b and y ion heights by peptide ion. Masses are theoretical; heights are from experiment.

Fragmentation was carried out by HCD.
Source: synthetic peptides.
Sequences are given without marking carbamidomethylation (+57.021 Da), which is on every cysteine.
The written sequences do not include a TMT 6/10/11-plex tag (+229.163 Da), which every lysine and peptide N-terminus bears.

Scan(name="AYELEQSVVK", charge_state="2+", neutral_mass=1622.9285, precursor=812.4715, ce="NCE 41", mz=np.array([301.207,376.276,464.271,475.344,574.413,593.313,661.445,706.397,789.503,835.440,918.546,963.498,1031.630,1050.531,1149.599,1160.672,1248.667,1323.736]), rel=np.array([71,87,45,55,19,100,30,43,18,50,15,32,12,31,12,5,8,7]), annotation=["b1","y1","b2","y2","y3","b3","y4","b4","y5","b5","y6","b6","y7","b7","b8","y8","b9","y9"])

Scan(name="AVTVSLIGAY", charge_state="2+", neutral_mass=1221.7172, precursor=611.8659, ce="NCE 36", mz=np.array([182.081,253.118,301.207,310.140,400.276,423.224,501.323,600.392,687.424,800.508,913.592,970.613,1041.651]), rel=np.array([38,10,6,2,11,1,22,30,100,85,10,9,1]), annotation=["y1","y2","b1","y3","b2","y4","b3","b4","b5","b6","b7","b8","b9"])

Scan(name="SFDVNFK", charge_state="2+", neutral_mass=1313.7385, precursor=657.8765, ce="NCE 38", mz=np.array([317.202,376.276,464.271,523.344,579.298,637.387,678.366,736.456,792.409,851.482,939.477,998.551]), rel=np.array([44,44,12,28,100,28,18,30,20,8,6,7]), annotation=["b1","y1","b2","y2","b3","y3","b4","y4","b5","y5","b6","y6"])

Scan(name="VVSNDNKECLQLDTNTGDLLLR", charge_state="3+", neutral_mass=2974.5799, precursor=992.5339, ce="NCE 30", mz=np.array([175.119,288.203,329.239,428.307,514.371,608.359,629.398,672.880,686.420,744.409,752.895,787.467,809.437,873.466,901.510,930.008,987.522,1002.558,1038.046,1059.575,1095.067,1116.596,1117.585,1145.591,1174.110,1230.669,1231.131,1231.615,1274.647,1288.157,1324.182,1344.699,1358.727,1401.241,1471.812,1631.842]), rel=np.array([25,4,24,13,45,7,5,18,4,35,16,4,18,33,4,13,100,38,4,4,7,42,33,5,5,18,9,40,16,7,20,7,9,16,4,5]), annotation=["y1","y2","b1","b2","y4","b7++","y5","b8++","y6","b5","b9++","y7","b10++","b11++","y8","b12++","b13++","y9","b14++","y16++","b15++","y17++","y10","b16++","y18++","y11","y19++","b18++","y20++","b19++","y21++","b20++","y12","b21++","y13","y14"])